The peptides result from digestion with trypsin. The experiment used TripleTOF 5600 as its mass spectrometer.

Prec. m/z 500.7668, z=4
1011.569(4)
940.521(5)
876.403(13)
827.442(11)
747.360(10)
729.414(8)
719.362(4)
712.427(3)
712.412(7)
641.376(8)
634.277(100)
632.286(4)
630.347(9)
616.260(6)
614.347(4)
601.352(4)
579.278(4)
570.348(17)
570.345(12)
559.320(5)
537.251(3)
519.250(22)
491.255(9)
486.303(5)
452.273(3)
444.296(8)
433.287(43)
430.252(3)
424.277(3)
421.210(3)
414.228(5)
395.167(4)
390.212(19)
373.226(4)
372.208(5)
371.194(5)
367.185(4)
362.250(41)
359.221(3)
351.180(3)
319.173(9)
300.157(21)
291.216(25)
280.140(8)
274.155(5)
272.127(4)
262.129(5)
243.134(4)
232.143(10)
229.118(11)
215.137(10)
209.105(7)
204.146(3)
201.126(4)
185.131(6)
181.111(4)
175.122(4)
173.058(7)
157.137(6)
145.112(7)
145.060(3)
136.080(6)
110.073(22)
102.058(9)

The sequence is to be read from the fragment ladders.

At charge 4+, a precursor m/z of 500.7668 gives a neutral mass of 1999.038 Da.

y series, read from the C-terminus, beginning at water plus a proton (19.018):
y1 291.216: +272.198 = K(+144.10)
y2 362.250: +71.034 = A
y3 433.287: +71.037 = A
y4 570.348: +137.061 = H
y5 641.376: +71.028 = A
y6 712.427: +71.051 = A
y7 827.442: +115.015 = D
y8 940.521: +113.079 = L/I
y9 1011.569: +71.048 = A
End of the y ladder to MH+: 988.48 = an open gap

b series, read from the N-terminus, starting from a proton (1.007):
b1 232.143: +231.136 = S with the terminal +144.10
b2 319.173: +87.030 = S
b3 390.212: +71.039 = A
b4 519.250: +129.038 = E
b5 634.277: +115.027 = D
b6 747.360: +113.083 = L/I
b7 876.403: +129.043 = E

The complement of y 1011.569 lies 113.08 from b 876.403: L/I

The peptide [iTRAQ4plex]-SSAEDIELALDAAHAAK[iTRAQ4plex] is the match, with a theoretical mass of 1999.047 Da. The mass differences alone cannot distinguish L from I.

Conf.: 99%
Matched peaks: {"291.216": "y1", "362.250": "y2", "433.287": "y3", "570.348": "y4", "641.376": "y5", "712.427": "y6", "827.442": "y7", "414.228": "y7^2", "940.521": "y8", "1011.569": "y9", "232.143": "b1", "319.173": "b2", "390.212": "b3", "519.250": "b4", "634.277": "b5", "747.360": "b6", "876.403": "b7", "616.260": "b5-H2O", "204.146": "a1", "491.255": "a4", "719.362": "a6", "209.105": "int(AH)", "215.137": "int(IE-CO)", "229.118": "int(DI)", "243.134": "int(IE)", "280.140": "int(AAH)", "300.157": "int(ALD)", "371.194": "int(ALDA)", "395.167": "int(DAAH)", "110.073": "imm. H"}